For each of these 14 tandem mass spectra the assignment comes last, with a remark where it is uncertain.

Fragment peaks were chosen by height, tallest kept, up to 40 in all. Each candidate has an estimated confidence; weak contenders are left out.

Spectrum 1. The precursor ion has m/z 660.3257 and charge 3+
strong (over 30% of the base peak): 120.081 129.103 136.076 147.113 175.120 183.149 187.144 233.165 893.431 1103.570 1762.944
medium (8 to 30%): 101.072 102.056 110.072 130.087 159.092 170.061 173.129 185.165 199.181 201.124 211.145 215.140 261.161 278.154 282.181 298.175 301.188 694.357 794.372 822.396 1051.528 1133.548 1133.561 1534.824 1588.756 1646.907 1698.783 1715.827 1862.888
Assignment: IFQFDDNYRDVATLMK isolated at M+3
Est. probability: 0.80
Annotated peaks: 120.081 immonium F, 136.076 immonium Y, 129.103 y1-H2O, 233.165 a2, 147.113 y1, 1698.783 b14, 101.072 immonium Q, 1715.827 y14, 1862.888 y15, 130.087 y1-NH3, 794.372 y13²⁺, 278.154 y2, 261.161 b2

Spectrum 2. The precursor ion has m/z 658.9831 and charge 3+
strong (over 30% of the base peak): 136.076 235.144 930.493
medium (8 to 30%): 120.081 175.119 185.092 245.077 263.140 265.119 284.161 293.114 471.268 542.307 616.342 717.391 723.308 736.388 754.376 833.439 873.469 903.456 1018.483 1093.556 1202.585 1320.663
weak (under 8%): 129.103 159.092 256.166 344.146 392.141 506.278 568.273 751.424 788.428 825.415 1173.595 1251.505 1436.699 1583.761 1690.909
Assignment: VYEFDEVYPPH(cam)APQAR
Est. probability: 0.90
Annotated peaks: 930.493 y8, 136.076 immonium Y, 235.144 a2, 833.439 y7, 1093.556 y9, 263.140 b2, 736.388 y6, 120.081 immonium F, 175.119 y1, 542.307 y5, 471.268 y4, 293.114 int. YE, 265.119 int. YE-CO, 245.077 int. DE, 344.146 int. DEV, 1583.761 y13, 1436.699 y12

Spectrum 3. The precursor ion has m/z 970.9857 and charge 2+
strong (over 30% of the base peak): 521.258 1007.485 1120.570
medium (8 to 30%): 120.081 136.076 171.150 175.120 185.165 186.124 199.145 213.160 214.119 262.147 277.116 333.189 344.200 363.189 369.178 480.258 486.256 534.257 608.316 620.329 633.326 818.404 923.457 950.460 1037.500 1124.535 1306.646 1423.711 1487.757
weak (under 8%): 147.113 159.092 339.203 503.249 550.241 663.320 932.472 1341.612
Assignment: VVFSAEWLGGC(cam)LVGTTDK isolated at M+2
Est. probability: 0.99
Annotated peaks: 1007.485 y10, 521.258 y5, 1120.570 y11, 199.145 b2, 120.081 immonium F, 213.160 int. LV, 1306.646 y12, 171.150 a2, 950.460 y9, 185.165 int. LV-CO, 620.329 y6, 633.326 b6, 363.189 y3, 147.113 y1, 159.092 immonium W, 503.249 y5-H2O

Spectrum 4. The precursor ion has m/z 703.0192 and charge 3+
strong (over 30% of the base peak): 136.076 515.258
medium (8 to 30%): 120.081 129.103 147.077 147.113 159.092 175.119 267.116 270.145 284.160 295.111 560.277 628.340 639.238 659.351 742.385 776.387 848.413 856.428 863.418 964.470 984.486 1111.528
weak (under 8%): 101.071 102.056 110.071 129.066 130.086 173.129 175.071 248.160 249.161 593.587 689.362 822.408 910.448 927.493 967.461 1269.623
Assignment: SSIYDSK(cam)ATLQNNLPNER
Est. probability: 0.35
Annotated peaks: 515.258 y4, 136.076 immonium Y, 856.428 y7, 270.145 b3-H2O, 175.119 y1, 742.385 y6, 984.486 y8, 628.340 y5, 147.077 a2, 910.448 y15²⁺, 102.056 immonium E, 967.461 y8-NH3, 101.071 immonium Q, 175.071 b2

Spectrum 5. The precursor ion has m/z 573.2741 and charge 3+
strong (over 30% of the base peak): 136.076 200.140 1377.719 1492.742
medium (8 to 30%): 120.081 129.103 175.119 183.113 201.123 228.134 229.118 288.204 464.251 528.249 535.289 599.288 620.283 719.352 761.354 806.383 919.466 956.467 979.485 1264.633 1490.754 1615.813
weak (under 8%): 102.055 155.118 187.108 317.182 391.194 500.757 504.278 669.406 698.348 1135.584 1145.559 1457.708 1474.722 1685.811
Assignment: IDAKN(deam)GLENYAFSM(ox)K
Est. probability: 0.65
Next best: IDAKNGLEN(deam)YAFSM(ox)K, 0.10
These differ only in where the modification sits.
Annotated peaks (first sequence): 136.076 immonium Y, 129.103 y1-H2O, 599.288 y5, 528.249 y4, 120.081 immonium F, 535.289 y5-CH4SO, 464.251 y4-CH4SO, 229.118 b2, 201.123 a2, 956.467 b9, 102.055 immonium E, 317.182 y3-CH4SO, 698.348 y6-CH4SO

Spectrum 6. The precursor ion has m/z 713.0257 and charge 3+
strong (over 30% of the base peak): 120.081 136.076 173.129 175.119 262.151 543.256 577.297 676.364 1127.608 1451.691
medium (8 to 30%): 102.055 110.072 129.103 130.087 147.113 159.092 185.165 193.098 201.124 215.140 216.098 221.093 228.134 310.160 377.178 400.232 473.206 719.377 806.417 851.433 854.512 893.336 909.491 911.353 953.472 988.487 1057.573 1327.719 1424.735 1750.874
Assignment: GYVNLASLSDSK(bio)VTVDSR
Est. probability: 0.40
Annotated peaks: 136.076 immonium Y, 577.297 y5, 676.364 y6, 175.119 y1, 262.151 y2, 377.178 y3, 193.098 a2, 221.093 b2

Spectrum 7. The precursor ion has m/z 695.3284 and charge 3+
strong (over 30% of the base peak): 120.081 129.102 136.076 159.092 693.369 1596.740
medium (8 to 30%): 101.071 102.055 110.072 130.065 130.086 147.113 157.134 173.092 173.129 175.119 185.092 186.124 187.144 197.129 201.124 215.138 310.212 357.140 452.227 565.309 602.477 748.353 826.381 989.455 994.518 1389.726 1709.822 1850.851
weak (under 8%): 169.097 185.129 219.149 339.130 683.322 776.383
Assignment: unknown

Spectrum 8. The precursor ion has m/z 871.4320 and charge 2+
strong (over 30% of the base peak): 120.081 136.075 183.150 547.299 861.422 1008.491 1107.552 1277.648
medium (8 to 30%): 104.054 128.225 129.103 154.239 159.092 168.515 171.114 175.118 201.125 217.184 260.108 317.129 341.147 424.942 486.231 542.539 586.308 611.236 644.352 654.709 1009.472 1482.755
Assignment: MQGFGIVFNAEPAFGR isolated at M+1
Est. probability: 0.99
Annotated peaks: 1008.491 y9, 1107.552 y10, 861.422 y8, 547.299 y5, 120.081 immonium F, 1277.648 y12, 175.118 y1, 104.054 immonium M, 260.108 b2, 317.129 b3, 171.114 int. GI

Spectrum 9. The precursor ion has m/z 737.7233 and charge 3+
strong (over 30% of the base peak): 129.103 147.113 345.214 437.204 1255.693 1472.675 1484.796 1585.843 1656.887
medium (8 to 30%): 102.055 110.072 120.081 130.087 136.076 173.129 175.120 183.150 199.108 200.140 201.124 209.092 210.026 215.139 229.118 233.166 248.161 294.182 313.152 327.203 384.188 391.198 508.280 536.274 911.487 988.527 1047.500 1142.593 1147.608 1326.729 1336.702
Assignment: EPIDVATGTAPAVDKGETIPTK isolated at M+1
Est. probability: 0.90
Annotated peaks: 1255.693 y12, 437.204 b4-H2O, 345.214 y3, 129.103 y1-H2O, 1585.843 y16, 1656.887 y17, 147.113 y1, 1484.796 y15, 229.118 int. ID, 248.161 y2, 536.274 b5-H2O, 130.087 y1-NH3, 201.124 int. ID-CO, 199.108 a2, 215.139 int. TI, 988.527 y9, 209.092 b2-H2O, 102.055 a1, 327.203 y3-H2O, 1326.729 y13

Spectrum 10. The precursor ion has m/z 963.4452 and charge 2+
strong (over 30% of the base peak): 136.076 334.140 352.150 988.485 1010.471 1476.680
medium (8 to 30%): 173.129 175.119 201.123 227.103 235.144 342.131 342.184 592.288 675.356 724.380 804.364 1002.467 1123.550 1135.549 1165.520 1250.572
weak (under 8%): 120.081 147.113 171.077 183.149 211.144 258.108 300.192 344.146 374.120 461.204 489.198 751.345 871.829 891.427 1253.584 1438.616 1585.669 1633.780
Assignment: no confident match

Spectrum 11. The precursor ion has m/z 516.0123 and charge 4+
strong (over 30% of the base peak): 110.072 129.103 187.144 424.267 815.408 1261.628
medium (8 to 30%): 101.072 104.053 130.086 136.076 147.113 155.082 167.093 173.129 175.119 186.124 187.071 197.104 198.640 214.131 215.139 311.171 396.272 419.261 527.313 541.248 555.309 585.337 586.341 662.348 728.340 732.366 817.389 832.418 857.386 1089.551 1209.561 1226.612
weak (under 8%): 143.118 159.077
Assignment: GRPIMPSLHTDH(cam)GADSGKK
Est. probability: 0.20
Next best: GRPIMPSLH(cam)TDHGADSGKK, 0.20
These differ only in where the modification sits.
Annotated peaks (first sequence): 129.103 y1-H2O, 110.072 immonium H, 424.267 b4, 555.309 b5, 104.053 immonium M, 396.272 a4, 147.113 y1, 130.086 y1-NH3, 197.104 b2-NH3, 527.313 a5, 214.131 b2, 662.348 y7, 419.261 y4, 1209.561 y11

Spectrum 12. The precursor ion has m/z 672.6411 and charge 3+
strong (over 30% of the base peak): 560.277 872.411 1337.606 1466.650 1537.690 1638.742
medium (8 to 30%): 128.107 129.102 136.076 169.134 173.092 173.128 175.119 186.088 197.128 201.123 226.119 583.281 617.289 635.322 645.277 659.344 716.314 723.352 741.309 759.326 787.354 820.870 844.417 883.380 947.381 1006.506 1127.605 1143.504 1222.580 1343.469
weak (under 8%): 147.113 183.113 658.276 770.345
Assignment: ARGDEETLPVC(cam)AAGEM(ox)HR isolated at M+1
Est. probability: 0.85
Next best: ARGDEETLPVC(cam)AAGEMH(ox)R isolated at M+1, 0.05
These differ only in where the modification sits.
Annotated peaks (first sequence): 872.411 b8, 844.417 a8, 759.326 b7, 947.381 y8, 175.119 y1, 1143.504 y10, 883.380 y8-CH4SO, 787.354 y7, 741.309 b7-H2O, 716.314 y6, 645.277 y5, 723.352 y7-CH4SO, 658.276 b6, 770.345 b15-NH3²⁺

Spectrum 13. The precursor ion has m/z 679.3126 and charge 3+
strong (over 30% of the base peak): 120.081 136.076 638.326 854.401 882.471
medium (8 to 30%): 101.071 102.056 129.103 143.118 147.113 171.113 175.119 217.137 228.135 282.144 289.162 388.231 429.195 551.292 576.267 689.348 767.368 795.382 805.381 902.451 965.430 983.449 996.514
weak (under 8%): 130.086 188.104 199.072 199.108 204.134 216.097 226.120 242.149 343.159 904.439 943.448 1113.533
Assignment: PTTEFLSNYESESYVNR
Est. probability: 0.99
Annotated peaks: 136.076 immonium Y, 854.401 y7, 638.326 y5, 120.081 immonium F, 171.113 a2, 983.449 y8, 175.119 y1, 576.267 b5, 388.231 y3, 767.368 y6, 965.430 y8-H2O, 551.292 y4, 102.056 immonium E, 289.162 y2, 429.195 b4, 282.144 b3-H2O, 689.348 b6, 199.108 b2

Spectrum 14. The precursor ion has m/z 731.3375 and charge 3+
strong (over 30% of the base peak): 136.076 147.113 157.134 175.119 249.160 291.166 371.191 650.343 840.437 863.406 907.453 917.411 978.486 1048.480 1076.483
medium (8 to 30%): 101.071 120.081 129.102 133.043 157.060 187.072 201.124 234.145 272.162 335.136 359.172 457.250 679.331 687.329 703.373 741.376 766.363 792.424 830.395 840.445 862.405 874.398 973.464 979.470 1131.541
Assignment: NPFSSGASAGNASASGEKDNAPR
Est. probability: 0.90
Annotated peaks: 917.411 y20²⁺, 175.119 y1, 120.081 immonium F, 830.395 y18²⁺, 359.172 b3, 766.363 y16²⁺, 457.250 y4, 1131.541 y11, 687.329 y14²⁺, 973.464 y9

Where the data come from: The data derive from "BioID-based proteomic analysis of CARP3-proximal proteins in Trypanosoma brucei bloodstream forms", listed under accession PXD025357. Material from Trypanosoma brucei was analysed. The study asks which proteins lie close to the flagellar tip protein CARP3, which is needed for social motility and tsetse fly salivary gland colonization in Trypanosoma brucei. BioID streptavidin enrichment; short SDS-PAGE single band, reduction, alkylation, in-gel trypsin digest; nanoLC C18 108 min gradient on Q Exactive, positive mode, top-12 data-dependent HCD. Digestion of the proteins employed trypsin. Mass spectrometer: Q Exactive. The peak lists were processed by MaxQuant, which moves fragments of known charge to their 1+ m/z.